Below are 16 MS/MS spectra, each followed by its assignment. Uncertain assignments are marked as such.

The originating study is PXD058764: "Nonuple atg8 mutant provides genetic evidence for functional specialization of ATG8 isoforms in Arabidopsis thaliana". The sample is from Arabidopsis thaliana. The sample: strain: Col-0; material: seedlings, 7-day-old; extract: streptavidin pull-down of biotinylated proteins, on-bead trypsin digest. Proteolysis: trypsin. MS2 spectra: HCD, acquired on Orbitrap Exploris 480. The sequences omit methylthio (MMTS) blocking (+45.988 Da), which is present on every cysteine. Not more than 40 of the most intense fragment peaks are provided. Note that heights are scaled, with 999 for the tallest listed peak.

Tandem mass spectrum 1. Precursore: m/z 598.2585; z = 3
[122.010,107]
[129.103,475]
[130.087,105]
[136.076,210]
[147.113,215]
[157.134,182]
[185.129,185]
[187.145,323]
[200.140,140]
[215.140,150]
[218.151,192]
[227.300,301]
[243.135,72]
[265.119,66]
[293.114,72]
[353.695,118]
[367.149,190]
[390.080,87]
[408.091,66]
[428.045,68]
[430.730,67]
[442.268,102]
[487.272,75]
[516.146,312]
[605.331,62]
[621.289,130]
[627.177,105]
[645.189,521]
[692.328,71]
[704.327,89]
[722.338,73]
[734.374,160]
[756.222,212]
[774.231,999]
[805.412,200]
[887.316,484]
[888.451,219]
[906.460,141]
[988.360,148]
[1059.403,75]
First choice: LAKEYEATLEECCAK
Confidence: 99%
Other possibilities: none in contention
Interpreted peaks:
[122.010,107] (?)
[129.103,475] (y1-18)
[130.087,105] (y1-17)
[136.076,210] (imm Y)
[147.113,215] (y1)
[157.134,182] (a2)
[185.129,185] (b2)
[187.145,323] (int. TL-28)
[200.140,140] (y2-18)
[215.140,150] (int. TL)
[218.151,192] (y2)
[227.300,301] (?)
[243.135,72] (int. LE)
[265.119,66] (int. EY-28)
[293.114,72] (int. EY)
[353.695,118] (?)
[367.149,190] (y3)
[390.080,87] (int. EEC-18)
[408.091,66] (int. EEC)
[428.045,68] (int. ECC)
[430.730,67] (?)
[442.268,102] (b4)
[487.272,75] (?)
[516.146,312] (y4)
[605.331,62] (b5)
[621.289,130] (?)
[627.177,105] (y5-18)
[645.189,521] (y5)
[692.328,71] (?)
[704.327,89] (?)
[722.338,73] (?)
[734.374,160] (b6)
[756.222,212] (y6-18)
[774.231,999] (y6)
[805.412,200] (b7)
[887.316,484] (y7)
[888.451,219] (b8-18)
[906.460,141] (b8)
[988.360,148] (y8)
[1059.403,75] (y9)

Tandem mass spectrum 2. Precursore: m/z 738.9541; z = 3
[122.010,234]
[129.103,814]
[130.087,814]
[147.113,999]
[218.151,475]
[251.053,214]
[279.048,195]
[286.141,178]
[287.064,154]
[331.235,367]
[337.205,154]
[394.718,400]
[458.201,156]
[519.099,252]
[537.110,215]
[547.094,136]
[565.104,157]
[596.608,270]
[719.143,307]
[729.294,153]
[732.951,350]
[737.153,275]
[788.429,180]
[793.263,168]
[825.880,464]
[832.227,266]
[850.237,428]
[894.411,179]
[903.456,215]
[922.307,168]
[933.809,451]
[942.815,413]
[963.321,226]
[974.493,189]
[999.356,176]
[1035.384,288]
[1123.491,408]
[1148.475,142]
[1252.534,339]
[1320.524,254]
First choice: ECCHGDLLECADDRADLAK
Confidence: 99%
Other possibilities: none in contention
Interpreted peaks:
[122.010,234] (?)
[129.103,814] (y1-18)
[130.087,814] (y1-17)
[147.113,999] (y1)
[218.151,475] (y2)
[251.053,214] (a2)
[279.048,195] (b2)
[286.141,178] (int. GDL)
[287.064,154] (int. CH)
[331.235,367] (y3)
[337.205,154] (y6^2)
[394.718,400] (y7^2)
[458.201,156] (int. ADDR)
[519.099,252] (?)
[537.110,215] (a4)
[547.094,136] (b4-18)
[565.104,157] (b4)
[596.608,270] (y16^3)
[719.143,307] (b6-18)
[729.294,153] (?)
[732.951,350] (precursor-18^3)
[737.153,275] (b6)
[788.429,180] (y7)
[793.263,168] (?)
[825.880,464] (y15^2)
[832.227,266] (b7-18)
[850.237,428] (b7)
[894.411,179] (y16^2)
[903.456,215] (y8)
[922.307,168] (?)
[933.809,451] (b16-18^2)
[942.815,413] (b16^2)
[963.321,226] (b8)
[974.493,189] (y9)
[999.356,176] (b17^2)
[1035.384,288] (?)
[1123.491,408] (y10)
[1148.475,142] (?)
[1252.534,339] (y11)
[1320.524,254] (?)

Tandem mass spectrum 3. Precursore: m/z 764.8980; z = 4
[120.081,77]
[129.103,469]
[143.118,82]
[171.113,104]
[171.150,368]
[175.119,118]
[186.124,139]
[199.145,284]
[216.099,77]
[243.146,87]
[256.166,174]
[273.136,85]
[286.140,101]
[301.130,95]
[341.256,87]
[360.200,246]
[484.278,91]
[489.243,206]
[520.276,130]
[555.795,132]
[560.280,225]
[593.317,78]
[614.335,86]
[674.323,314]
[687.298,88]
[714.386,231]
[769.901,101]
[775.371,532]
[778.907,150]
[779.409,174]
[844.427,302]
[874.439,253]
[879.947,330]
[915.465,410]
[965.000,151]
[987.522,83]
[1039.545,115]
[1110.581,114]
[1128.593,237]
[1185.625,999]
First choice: VVGIDLGTTNSAVAAMEGGKPTIVTNAEGQR
Confidence: 99%
Other possibilities: none in contention
Interpreted peaks:
[120.081,77] (?)
[129.103,469] (?)
[143.118,82] (int. GI-28)
[171.113,104] (int. GI)
[171.150,368] (a2)
[175.119,118] (y1)
[186.124,139] (int. GK)
[199.145,284] (b2)
[216.099,77] (int. TN)
[243.146,87] (int. GGK)
[256.166,174] (b3)
[273.136,85] (?)
[286.140,101] (int. GID)
[301.130,95] (?)
[341.256,87] (?)
[360.200,246] (y3)
[484.278,91] (b5)
[489.243,206] (y4)
[520.276,130] (?)
[555.795,132] (?)
[560.280,225] (y5)
[593.317,78] (y11^2)
[614.335,86] (?)
[674.323,314] (y6)
[687.298,88] (?)
[714.386,231] (y14^2)
[769.901,101] (y15-18^2)
[775.371,532] (y7)
[778.907,150] (y15^2)
[779.409,174] (y15^2+i)
[844.427,302] (y16^2)
[874.439,253] (y8)
[879.947,330] (y17^2)
[915.465,410] (y18^2)
[965.000,151] (y19^2)
[987.522,83] (y9)
[1039.545,115] (b11-18)
[1110.581,114] (b12-18)
[1128.593,237] (b12)
[1185.625,999] (y11)

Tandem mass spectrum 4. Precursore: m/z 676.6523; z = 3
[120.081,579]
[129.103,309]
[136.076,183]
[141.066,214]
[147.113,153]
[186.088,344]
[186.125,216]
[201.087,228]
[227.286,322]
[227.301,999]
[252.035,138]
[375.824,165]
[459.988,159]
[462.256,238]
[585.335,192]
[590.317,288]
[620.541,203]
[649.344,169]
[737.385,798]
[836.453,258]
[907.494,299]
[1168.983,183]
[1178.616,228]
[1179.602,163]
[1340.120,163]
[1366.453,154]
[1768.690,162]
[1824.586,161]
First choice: ANCIDSTVAAEAVFQSEVK
Confidence: 90%
Other possibilities: none in contention
Interpreted peaks:
[120.081,579] (imm F)
[129.103,309] (y1-18)
[136.076,183] (?)
[141.066,214] (?)
[147.113,153] (y1)
[186.088,344] (b2)
[186.125,216] (?)
[201.087,228] (int. AE)
[227.286,322] (?)
[227.301,999] (?)
[252.035,138] (?)
[375.824,165] (?)
[459.988,159] (?)
[462.256,238] (y4)
[585.335,192] (?)
[590.317,288] (y5)
[620.541,203] (?)
[649.344,169] (?)
[737.385,798] (y6)
[836.453,258] (y7)
[907.494,299] (y8)
[1168.983,183] (?)
[1178.616,228] (y11)
[1179.602,163] (?)
[1340.120,163] (?)
[1366.453,154] (?)
[1768.690,162] (?)
[1824.586,161] (?)

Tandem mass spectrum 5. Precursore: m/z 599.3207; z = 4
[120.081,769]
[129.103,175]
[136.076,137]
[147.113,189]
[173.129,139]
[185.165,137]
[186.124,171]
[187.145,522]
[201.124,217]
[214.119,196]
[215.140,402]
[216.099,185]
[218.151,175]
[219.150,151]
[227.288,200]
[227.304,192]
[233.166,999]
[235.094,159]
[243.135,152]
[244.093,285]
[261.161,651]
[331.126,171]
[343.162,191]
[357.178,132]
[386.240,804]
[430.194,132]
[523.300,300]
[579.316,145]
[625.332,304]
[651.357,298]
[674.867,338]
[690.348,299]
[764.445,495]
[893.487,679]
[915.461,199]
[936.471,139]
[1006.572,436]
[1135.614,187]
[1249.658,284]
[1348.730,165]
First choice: LFVTNDAATIVNELEIQHPAAK
Confidence: 99%
Other possibilities: none in contention
Interpreted peaks:
[120.081,769] (imm F)
[129.103,175] (y1-18)
[136.076,137] (?)
[147.113,189] (y1)
[173.129,139] (?)
[185.165,137] (?)
[186.124,171] (int. VN-28)
[187.145,522] (int. TI-28)
[201.124,217] (y2-17)
[214.119,196] (int. VN)
[215.140,402] (int. TI)
[216.099,185] (int. TN)
[218.151,175] (y2)
[219.150,151] (?)
[227.288,200] (?)
[227.304,192] (?)
[233.166,999] (a2)
[235.094,159] (?)
[243.135,152] (int. EL)
[244.093,285] (int. NE)
[261.161,651] (b2)
[331.126,171] (int. TND)
[343.162,191] (int. VNE)
[357.178,132] (int. NEL)
[386.240,804] (y4)
[430.194,132] (int. VTND)
[523.300,300] (y5)
[579.316,145] (?)
[625.332,304] (y11^2)
[651.357,298] (y6)
[674.867,338] (y12^2)
[690.348,299] (b6)
[764.445,495] (y7)
[893.487,679] (y8)
[915.461,199] (b9-18)
[936.471,139] (?)
[1006.572,436] (y9)
[1135.614,187] (y10)
[1249.658,284] (y11)
[1348.730,165] (y12)

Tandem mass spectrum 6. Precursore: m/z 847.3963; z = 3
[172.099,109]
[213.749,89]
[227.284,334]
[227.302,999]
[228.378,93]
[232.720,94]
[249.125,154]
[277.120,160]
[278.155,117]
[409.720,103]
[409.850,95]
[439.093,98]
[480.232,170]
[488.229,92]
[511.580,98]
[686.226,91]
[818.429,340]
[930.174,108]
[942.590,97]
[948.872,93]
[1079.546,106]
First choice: EFLVNEMLGTTDENEPLQAMMK
Confidence: 60%
Other possibilities: none in contention
Interpreted peaks:
[172.099,109] (?)
[213.749,89] (?)
[227.284,334] (?)
[227.302,999] (?)
[228.378,93] (?)
[232.720,94] (?)
[249.125,154] (a2)
[277.120,160] (b2)
[278.155,117] (y2)
[409.720,103] (y7^2)
[409.850,95] (?)
[439.093,98] (?)
[480.232,170] (y4)
[488.229,92] (?)
[511.580,98] (?)
[686.226,91] (?)
[818.429,340] (y7)
[930.174,108] (?)
[942.590,97] (?)
[948.872,93] (?)
[1079.546,106] (?)

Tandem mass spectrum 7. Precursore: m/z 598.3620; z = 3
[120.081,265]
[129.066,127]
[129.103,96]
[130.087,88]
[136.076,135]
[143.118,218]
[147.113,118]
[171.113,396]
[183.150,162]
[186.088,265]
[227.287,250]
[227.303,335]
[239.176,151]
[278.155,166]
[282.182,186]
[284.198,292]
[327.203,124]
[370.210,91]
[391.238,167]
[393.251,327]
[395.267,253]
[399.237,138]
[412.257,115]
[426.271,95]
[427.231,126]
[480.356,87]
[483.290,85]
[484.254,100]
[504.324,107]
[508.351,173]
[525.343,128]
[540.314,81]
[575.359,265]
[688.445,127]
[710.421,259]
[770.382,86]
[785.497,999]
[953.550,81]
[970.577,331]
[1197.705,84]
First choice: VAILGAAGGIGQPLALLMK
Confidence: 99%
Other possibilities: none in contention
Interpreted peaks:
[120.081,265] (?)
[129.066,127] (int. GA)
[129.103,96] (y1-18)
[130.087,88] (y1-17)
[136.076,135] (?)
[143.118,218] (a2)
[147.113,118] (y1)
[171.113,396] (b2)
[183.150,162] (?)
[186.088,265] (int. GQ)
[227.287,250] (?)
[227.303,335] (?)
[239.176,151] (?)
[278.155,166] (y2)
[282.182,186] (int. PLA)
[284.198,292] (b3)
[327.203,124] (?)
[370.210,91] (?)
[391.238,167] (y3)
[393.251,327] (y7^2)
[395.267,253] (int. PLAL)
[399.237,138] (?)
[412.257,115] (?)
[426.271,95] (?)
[427.231,126] (?)
[480.356,87] (?)
[483.290,85] (?)
[484.254,100] (?)
[504.324,107] (y4)
[508.351,173] (int. PLALL)
[525.343,128] (b6)
[540.314,81] (?)
[575.359,265] (y5)
[688.445,127] (y6)
[710.421,259] (b9)
[770.382,86] (?)
[785.497,999] (y7)
[953.550,81] (y9-17)
[970.577,331] (y9)
[1197.705,84] (y12)

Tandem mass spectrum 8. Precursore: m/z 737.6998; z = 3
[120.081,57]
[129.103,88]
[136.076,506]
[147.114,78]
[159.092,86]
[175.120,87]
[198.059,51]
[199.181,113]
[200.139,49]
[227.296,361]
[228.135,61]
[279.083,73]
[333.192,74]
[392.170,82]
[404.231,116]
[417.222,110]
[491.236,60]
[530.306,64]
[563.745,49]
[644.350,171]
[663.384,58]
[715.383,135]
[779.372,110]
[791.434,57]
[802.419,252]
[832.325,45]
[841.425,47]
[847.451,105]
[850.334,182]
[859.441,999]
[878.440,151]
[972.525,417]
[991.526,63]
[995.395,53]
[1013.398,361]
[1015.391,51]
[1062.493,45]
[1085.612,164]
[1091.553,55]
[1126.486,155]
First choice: M[Oxidation]MIVDDEYIIIGSANINQR
Confidence: 65%
Other possibilities: MM[Oxidation]IVDDEYIIIGSANINQR (35%)
The site of the modification is ambiguous.
Interpreted peaks (first sequence):
[120.081,57] (?)
[129.103,88] (?)
[136.076,506] (imm Y)
[147.114,78] (?)
[159.092,86] (?)
[175.120,87] (y1)
[198.059,51] (?)
[199.181,113] (?)
[200.139,49] (int. NI-28)
[227.296,361] (?)
[228.135,61] (int. NI)
[279.083,73] (b2)
[333.192,74] (?)
[392.170,82] (b3)
[404.231,116] (?)
[417.222,110] (y3)
[491.236,60] (b4)
[530.306,64] (y4)
[563.745,49] (?)
[644.350,171] (y5)
[663.384,58] (?)
[715.383,135] (y6)
[779.372,110] (?)
[791.434,57] (?)
[802.419,252] (y7)
[832.325,45] (b7-18)
[841.425,47] (y8-18)
[847.451,105] (?)
[850.334,182] (b7)
[859.441,999] (y8)
[878.440,151] (?)
[972.525,417] (y9)
[991.526,63] (?)
[995.395,53] (b8-18)
[1013.398,361] (b8)
[1015.391,51] (?)
[1062.493,45] (?)
[1085.612,164] (y10)
[1091.553,55] (?)
[1126.486,155] (b9)

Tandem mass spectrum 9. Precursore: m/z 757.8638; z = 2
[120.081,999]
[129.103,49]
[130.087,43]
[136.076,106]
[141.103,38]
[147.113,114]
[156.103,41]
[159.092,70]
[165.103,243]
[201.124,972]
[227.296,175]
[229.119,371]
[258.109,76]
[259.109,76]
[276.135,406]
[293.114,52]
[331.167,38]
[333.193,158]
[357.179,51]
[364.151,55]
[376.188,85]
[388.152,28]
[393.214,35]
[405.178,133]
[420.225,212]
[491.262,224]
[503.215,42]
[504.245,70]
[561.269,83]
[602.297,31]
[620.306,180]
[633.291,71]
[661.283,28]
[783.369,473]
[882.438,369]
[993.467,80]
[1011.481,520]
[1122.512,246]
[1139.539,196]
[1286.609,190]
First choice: DIFQEVYEASWK
Confidence: 99%
Other possibilities: none in contention
Interpreted peaks:
[120.081,999] (imm F)
[129.103,49] (y1-18)
[130.087,43] (y1-17)
[136.076,106] (imm Y)
[141.103,38] (?)
[147.113,114] (y1)
[156.103,41] (?)
[159.092,70] (imm W)
[165.103,243] (?)
[201.124,972] (a2)
[227.296,175] (?)
[229.119,371] (b2)
[258.109,76] (int. QE)
[259.109,76] (?)
[276.135,406] (int. FQ)
[293.114,52] (int. YE)
[331.167,38] (?)
[333.193,158] (y2)
[357.179,51] (int. QEV)
[364.151,55] (int. YEA)
[376.188,85] (b3)
[388.152,28] (?)
[393.214,35] (?)
[405.178,133] (int. FQE)
[420.225,212] (y3)
[491.262,224] (y4)
[503.215,42] (?)
[504.245,70] (b4)
[561.269,83] (y9-18^2)
[602.297,31] (y5-18)
[620.306,180] (y5)
[633.291,71] (b5)
[661.283,28] (?)
[783.369,473] (y6)
[882.438,369] (y7)
[993.467,80] (y8-18)
[1011.481,520] (y8)
[1122.512,246] (y9-17)
[1139.539,196] (y9)
[1286.609,190] (y10)

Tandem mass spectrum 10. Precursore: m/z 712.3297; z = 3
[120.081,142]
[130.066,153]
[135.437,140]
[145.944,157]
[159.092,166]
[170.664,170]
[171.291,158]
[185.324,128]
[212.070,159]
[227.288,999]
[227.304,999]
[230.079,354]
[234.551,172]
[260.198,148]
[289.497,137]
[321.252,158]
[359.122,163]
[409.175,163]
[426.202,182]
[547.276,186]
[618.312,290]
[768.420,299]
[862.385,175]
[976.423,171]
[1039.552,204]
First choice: DNLTLWTSDLNDEAGDDIK
Confidence: 90%
Other possibilities: none in contention
Interpreted peaks:
[120.081,142] (?)
[130.066,153] (?)
[135.437,140] (?)
[145.944,157] (?)
[159.092,166] (imm W)
[170.664,170] (?)
[171.291,158] (?)
[185.324,128] (?)
[212.070,159] (b2-18)
[227.288,999] (?)
[227.304,999] (?)
[230.079,354] (b2)
[234.551,172] (?)
[260.198,148] (y2)
[289.497,137] (?)
[321.252,158] (?)
[359.122,163] (int. NDE)
[409.175,163] (?)
[426.202,182] (b4-18)
[547.276,186] (y5)
[618.312,290] (y6)
[768.420,299] (?)
[862.385,175] (y8)
[976.423,171] (y9)
[1039.552,204] (?)

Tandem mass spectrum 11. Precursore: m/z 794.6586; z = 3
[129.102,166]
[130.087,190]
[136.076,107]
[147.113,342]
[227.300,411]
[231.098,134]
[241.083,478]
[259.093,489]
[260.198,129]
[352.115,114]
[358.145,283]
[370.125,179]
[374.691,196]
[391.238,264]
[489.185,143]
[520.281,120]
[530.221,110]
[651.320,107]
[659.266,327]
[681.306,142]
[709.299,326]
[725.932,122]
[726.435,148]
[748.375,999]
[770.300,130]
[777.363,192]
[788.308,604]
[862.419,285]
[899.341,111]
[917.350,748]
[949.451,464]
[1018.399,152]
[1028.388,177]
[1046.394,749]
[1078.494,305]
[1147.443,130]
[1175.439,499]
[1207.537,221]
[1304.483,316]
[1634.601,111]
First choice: ERDEEEEEEEESNPMEMLK
Confidence: 99%
Other possibilities: none in contention
Interpreted peaks:
[129.102,166] (y1-18)
[130.087,190] (y1-17)
[136.076,107] (?)
[147.113,342] (y1)
[227.300,411] (?)
[231.098,134] (int. EE-28)
[241.083,478] (int. EE-18)
[259.093,489] (int. EE)
[260.198,129] (y2)
[352.115,114] (?)
[358.145,283] (int. PME)
[370.125,179] (?)
[374.691,196] (y6^2)
[391.238,264] (y3)
[489.185,143] (int. PMEM)
[520.281,120] (y4)
[530.221,110] (b4)
[651.320,107] (y5)
[659.266,327] (b5)
[681.306,142] (?)
[709.299,326] (?)
[725.932,122] (?)
[726.435,148] (?)
[748.375,999] (y6)
[770.300,130] (b6-18)
[777.363,192] (?)
[788.308,604] (b6)
[862.419,285] (y7)
[899.341,111] (b7-18)
[917.350,748] (b7)
[949.451,464] (y8)
[1018.399,152] (a8)
[1028.388,177] (b8-18)
[1046.394,749] (b8)
[1078.494,305] (y9)
[1147.443,130] (a9)
[1175.439,499] (b9)
[1207.537,221] (y10)
[1304.483,316] (b10)
[1634.601,111] (b13)

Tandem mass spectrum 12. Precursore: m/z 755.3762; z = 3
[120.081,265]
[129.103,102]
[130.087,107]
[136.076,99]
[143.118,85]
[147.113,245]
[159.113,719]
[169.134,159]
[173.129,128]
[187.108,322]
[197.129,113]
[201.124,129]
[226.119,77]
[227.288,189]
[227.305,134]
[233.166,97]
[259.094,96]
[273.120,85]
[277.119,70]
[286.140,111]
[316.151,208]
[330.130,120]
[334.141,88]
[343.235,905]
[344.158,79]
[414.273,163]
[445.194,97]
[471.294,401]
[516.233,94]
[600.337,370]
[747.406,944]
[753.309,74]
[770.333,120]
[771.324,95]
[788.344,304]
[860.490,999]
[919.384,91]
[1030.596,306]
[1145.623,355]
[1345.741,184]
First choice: SVEEASNAMSLDGIIFEGAPVK
Confidence: 99%
Other possibilities: none in contention
Interpreted peaks:
[120.081,265] (imm F)
[129.103,102] (y1-18)
[130.087,107] (y1-17)
[136.076,99] (?)
[143.118,85] (?)
[147.113,245] (y1)
[159.113,719] (a2)
[169.134,159] (int. PV-28)
[173.129,128] (int. SL-28)
[187.108,322] (b2)
[197.129,113] (int. PV)
[201.124,129] (int. SL)
[226.119,77] (int. GAP)
[227.288,189] (?)
[227.305,134] (?)
[233.166,97] (?)
[259.094,96] (int. EE)
[273.120,85] (int. ASN)
[277.119,70] (int. FE)
[286.140,111] (int. LDG)
[316.151,208] (b3)
[330.130,120] (int. EEA)
[334.141,88] (int. FEG)
[343.235,905] (y3)
[344.158,79] (int. ASNA)
[414.273,163] (y4)
[445.194,97] (b4)
[471.294,401] (y5)
[516.233,94] (b5)
[600.337,370] (y6)
[747.406,944] (y7)
[753.309,74] (?)
[770.333,120] (b8-18)
[771.324,95] (b8-17)
[788.344,304] (b8)
[860.490,999] (y8)
[919.384,91] (b9)
[1030.596,306] (y10)
[1145.623,355] (y11)
[1345.741,184] (y13)

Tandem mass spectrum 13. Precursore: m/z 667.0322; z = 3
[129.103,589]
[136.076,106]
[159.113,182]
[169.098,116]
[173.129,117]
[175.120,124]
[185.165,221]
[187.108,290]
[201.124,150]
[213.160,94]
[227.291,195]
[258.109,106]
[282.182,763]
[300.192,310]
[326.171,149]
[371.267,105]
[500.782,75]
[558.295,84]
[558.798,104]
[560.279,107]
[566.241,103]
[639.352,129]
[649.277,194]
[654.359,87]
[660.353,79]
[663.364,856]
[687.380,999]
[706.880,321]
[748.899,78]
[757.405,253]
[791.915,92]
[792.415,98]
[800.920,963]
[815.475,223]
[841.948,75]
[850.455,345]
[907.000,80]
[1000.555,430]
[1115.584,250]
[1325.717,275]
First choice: VSLVSTSPIDGQKPGTSGLR
Confidence: 99%
Other possibilities: none in contention
Interpreted peaks:
[129.103,589] (?)
[136.076,106] (?)
[159.113,182] (a2)
[169.098,116] (b2-18)
[173.129,117] (int. SL-28)
[175.120,124] (y1)
[185.165,221] (int. LV-28)
[187.108,290] (b2)
[201.124,150] (int. SL)
[213.160,94] (int. LV)
[227.291,195] (?)
[258.109,106] (?)
[282.182,763] (b3-18)
[300.192,310] (b3)
[326.171,149] (int. PID)
[371.267,105] (?)
[500.782,75] (y10^2)
[558.295,84] (y11^2)
[558.798,104] (y11^2+i)
[560.279,107] (?)
[566.241,103] (?)
[639.352,129] (int. PIDGQK)
[649.277,194] (?)
[654.359,87] (y13-18^2)
[660.353,79] (?)
[663.364,856] (y13^2)
[687.380,999] (y7)
[706.880,321] (y14^2)
[748.899,78] (?)
[757.405,253] (y15^2)
[791.915,92] (y16-18^2)
[792.415,98] (y16-17^2)
[800.920,963] (y16^2)
[815.475,223] (y8)
[841.948,75] (y17-17^2)
[850.455,345] (y17^2)
[907.000,80] (y18^2)
[1000.555,430] (y10)
[1115.584,250] (y11)
[1325.717,275] (y13)

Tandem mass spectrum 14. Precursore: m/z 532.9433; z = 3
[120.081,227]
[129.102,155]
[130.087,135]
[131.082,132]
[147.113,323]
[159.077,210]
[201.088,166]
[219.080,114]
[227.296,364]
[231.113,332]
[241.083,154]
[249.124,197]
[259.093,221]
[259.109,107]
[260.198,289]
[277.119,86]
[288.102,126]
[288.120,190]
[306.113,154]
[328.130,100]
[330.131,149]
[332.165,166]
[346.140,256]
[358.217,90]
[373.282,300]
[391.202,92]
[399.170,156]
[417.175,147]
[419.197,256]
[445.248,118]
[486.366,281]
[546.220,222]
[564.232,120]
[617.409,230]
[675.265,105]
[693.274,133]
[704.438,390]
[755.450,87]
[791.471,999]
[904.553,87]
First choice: EFSAEEISSMILIK
Confidence: 99%
Other possibilities: none in contention
Interpreted peaks:
[120.081,227] (imm F)
[129.102,155] (y1-18)
[130.087,135] (y1-17)
[131.082,132] (int. SA-28)
[147.113,323] (y1)
[159.077,210] (int. SA)
[201.088,166] (int. AE)
[219.080,114] (int. SM)
[227.296,364] (?)
[231.113,332] (?)
[241.083,154] (int. EE-18)
[249.124,197] (a2)
[259.093,221] (int. EE)
[259.109,107] (b2-18)
[260.198,289] (y2)
[277.119,86] (b2)
[288.102,126] (int. SSM-18)
[288.120,190] (int. SAE)
[306.113,154] (int. SSM)
[328.130,100] (?)
[330.131,149] (int. AEE)
[332.165,166] (int. SMI)
[346.140,256] (b3-18)
[358.217,90] (int. MIL)
[373.282,300] (y3)
[391.202,92] (?)
[399.170,156] (?)
[417.175,147] (b4-18)
[419.197,256] (int. ISSM)
[445.248,118] (int. SMIL)
[486.366,281] (y4)
[546.220,222] (b5-18)
[564.232,120] (b5)
[617.409,230] (y5)
[675.265,105] (b6-18)
[693.274,133] (b6)
[704.438,390] (y6)
[755.450,87] (?)
[791.471,999] (y7)
[904.553,87] (y8)

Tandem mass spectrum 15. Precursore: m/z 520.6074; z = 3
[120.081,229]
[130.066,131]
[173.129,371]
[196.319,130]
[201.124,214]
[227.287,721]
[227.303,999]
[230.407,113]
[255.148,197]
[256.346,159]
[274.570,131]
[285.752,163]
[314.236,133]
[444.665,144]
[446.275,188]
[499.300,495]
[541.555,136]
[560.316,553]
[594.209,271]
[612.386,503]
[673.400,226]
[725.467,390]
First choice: CPFEAIQIINLPR
Confidence: 90%
Other possibilities: none in contention
Interpreted peaks:
[120.081,229] (imm F)
[130.066,131] (?)
[173.129,371] (?)
[196.319,130] (?)
[201.124,214] (?)
[227.287,721] (?)
[227.303,999] (?)
[230.407,113] (?)
[255.148,197] (y2-17)
[256.346,159] (?)
[274.570,131] (?)
[285.752,163] (?)
[314.236,133] (?)
[444.665,144] (?)
[446.275,188] (?)
[499.300,495] (y4)
[541.555,136] (?)
[560.316,553] (?)
[594.209,271] (b5)
[612.386,503] (y5)
[673.400,226] (?)
[725.467,390] (y6)

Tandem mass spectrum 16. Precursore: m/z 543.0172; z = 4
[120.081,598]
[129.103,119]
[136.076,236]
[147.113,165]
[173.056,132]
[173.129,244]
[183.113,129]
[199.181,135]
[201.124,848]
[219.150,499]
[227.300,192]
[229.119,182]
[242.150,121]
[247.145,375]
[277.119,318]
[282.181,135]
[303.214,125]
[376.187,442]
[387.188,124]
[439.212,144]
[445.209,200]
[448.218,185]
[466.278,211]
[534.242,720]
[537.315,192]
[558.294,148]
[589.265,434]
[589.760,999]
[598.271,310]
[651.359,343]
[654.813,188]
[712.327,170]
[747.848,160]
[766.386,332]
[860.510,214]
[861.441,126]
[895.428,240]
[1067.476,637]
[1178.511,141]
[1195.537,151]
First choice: VFEVSLADLQGDEDNAYRK
Confidence: 99%
Other possibilities: none in contention
Interpreted peaks:
[120.081,598] (imm F)
[129.103,119] (y1-18)
[136.076,236] (imm Y)
[147.113,165] (y1)
[173.056,132] (int. GD)
[173.129,244] (int. SL-28)
[183.113,129] (int. SL-18)
[199.181,135] (?)
[201.124,848] (int. SL)
[219.150,499] (a2)
[227.300,192] (?)
[229.119,182] (int. EV)
[242.150,121] (int. LQ)
[247.145,375] (b2)
[277.119,318] (int. FE)
[282.181,135] (?)
[303.214,125] (y2)
[376.187,442] (b3)
[387.188,124] (int. SLAD)
[439.212,144] (y7-18^2)
[445.209,200] (?)
[448.218,185] (y7^2)
[466.278,211] (y3)
[534.242,720] (y9^2)
[537.315,192] (y4)
[558.294,148] (?)
[589.265,434] (y10-18^2)
[589.760,999] (y10-17^2)
[598.271,310] (y10^2)
[651.359,343] (y5)
[654.813,188] (y11^2)
[712.327,170] (y12^2)
[747.848,160] (y13^2)
[766.386,332] (y6)
[860.510,214] (?)
[861.441,126] (b8)
[895.428,240] (y7)
[1067.476,637] (y9)
[1178.511,141] (y10-17)
[1195.537,151] (y10)